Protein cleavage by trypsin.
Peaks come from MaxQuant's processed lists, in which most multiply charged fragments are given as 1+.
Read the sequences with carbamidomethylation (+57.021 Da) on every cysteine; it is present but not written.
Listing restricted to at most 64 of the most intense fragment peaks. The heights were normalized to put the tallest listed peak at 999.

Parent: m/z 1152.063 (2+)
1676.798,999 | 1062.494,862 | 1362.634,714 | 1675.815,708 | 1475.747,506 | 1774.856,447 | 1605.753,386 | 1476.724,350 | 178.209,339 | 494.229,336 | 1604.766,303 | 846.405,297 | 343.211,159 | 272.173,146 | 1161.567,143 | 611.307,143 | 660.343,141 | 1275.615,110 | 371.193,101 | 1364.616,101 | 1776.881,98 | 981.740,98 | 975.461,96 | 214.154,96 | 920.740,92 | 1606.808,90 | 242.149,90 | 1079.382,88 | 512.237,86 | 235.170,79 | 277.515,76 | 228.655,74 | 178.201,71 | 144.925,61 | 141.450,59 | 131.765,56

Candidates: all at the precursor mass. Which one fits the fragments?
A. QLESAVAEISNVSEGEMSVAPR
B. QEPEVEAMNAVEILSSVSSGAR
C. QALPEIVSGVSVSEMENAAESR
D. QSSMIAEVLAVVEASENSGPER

A fits best.

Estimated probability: 0.99
Peak identities: 272.17: y2; 343.21: y3; 660.34: y6; 846.41: y8; 975.46: y9; 1062.49: y10; 1161.57: y11; 1275.62: y12; 1362.63: y13; 1604.77: y15; 1675.82: y16; 1774.86: y17; 242.15: b2; 371.19: b3; 512.24: b5-NH3; 611.31: b6-NH3; 214.15: a2